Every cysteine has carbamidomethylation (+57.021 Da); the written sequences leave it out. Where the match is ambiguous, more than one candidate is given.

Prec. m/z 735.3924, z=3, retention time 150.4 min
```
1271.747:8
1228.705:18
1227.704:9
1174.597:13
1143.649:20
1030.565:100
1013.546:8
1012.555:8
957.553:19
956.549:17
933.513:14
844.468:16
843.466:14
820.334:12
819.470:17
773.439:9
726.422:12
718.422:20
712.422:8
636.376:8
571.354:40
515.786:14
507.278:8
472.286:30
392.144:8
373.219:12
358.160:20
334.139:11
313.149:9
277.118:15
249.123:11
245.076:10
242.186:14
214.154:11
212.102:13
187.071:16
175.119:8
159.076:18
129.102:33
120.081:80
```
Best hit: DAFEDELLKIPNTFVVTPR (prob. 99%)
PTMs: none
Calculated monoisotopic mass: 2203.1525 Da
Matched intensity: 77%
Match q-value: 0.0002
Measured neutral mass: 2203.155 Da
Order not fixed by the main ion series: D1-A2, E4-L7, T17-P18
Fragment assignments: {"imm. F": 120.081, "a2": 159.076, "y1": 175.119, "b2": 187.071, "int. PN": 212.102, "int. LK": 242.186, "int. ED": 245.076, "int. TF": 249.123, "int. FE": 277.118, "int. PNT": 313.149, "b3": 334.139, "int. DEL": 358.160, "y3": 373.219, "int. FED": 392.144, "y4": 472.286, "y9-NH3 2+": 507.278, "y9 2+": 515.786, "y5": 571.354, "y11 2+": 636.376, "y6": 718.422, "y7": 819.470, "b7": 820.334, "y8": 933.513, "y9-H2O": 1012.555, "y9-NH3": 1013.546, "y9": 1030.565, "y10": 1143.649, "b10": 1174.597, "y11": 1271.747}

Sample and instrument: Metaproteogenomic study of filamentous chemosynthetic microbial biofilms at a shallow-water CO2/H2S gas vent, comparing a young biofilm (grown 4 days on glass slides) with an established filament community on rocks. One sample of each stage was analysed by label-free metaproteomics, with metagenomes used for protein identification. Enzyme: trypsin.